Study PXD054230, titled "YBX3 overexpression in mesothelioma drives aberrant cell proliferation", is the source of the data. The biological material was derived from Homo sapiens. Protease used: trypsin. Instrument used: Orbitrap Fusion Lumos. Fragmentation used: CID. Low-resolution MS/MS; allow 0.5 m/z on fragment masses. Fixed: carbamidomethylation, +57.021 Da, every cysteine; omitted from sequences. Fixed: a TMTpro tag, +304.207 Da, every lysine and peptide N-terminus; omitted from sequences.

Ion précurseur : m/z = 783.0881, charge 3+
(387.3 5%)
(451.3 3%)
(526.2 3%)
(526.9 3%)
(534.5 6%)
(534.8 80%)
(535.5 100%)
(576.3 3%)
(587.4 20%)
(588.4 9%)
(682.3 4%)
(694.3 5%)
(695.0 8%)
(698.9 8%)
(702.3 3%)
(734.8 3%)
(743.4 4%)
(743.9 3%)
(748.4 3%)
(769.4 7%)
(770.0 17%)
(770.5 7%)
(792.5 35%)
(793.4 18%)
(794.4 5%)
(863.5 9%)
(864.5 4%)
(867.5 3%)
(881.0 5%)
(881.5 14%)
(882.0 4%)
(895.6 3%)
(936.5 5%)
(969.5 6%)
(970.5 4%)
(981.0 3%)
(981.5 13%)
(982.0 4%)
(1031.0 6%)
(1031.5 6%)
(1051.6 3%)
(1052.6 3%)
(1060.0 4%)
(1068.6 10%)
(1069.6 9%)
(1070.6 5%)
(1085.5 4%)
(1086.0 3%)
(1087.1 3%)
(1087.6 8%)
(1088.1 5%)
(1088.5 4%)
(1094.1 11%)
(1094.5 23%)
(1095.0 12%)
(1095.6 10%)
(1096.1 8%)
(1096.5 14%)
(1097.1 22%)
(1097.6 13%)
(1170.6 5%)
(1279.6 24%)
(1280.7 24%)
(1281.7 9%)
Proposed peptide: GTITDAPGFDPLRDAEVLR, 99%
Modified residues: only the fixed ones | Monoisotopic mass: 2346.2504 Da | Precursor error: -3.4 ppm | Backbone bonds with an ion: 9 of 18 | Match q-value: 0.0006 | Protein's organism: Homo sapiens
Assignments:
y3	387.3
y9^2	534.8
b3	576.3
y5	587.4
y5 M+1	588.4
y12^2	694.3
y6	702.3
b5	792.5
b5 M+1	793.4
b6	863.5
b6 M+1	864.5
b14^2	881.0
b16^2	981.5
y9-17	1051.6
y9	1068.6
b18^2	1087.1
b10	1279.6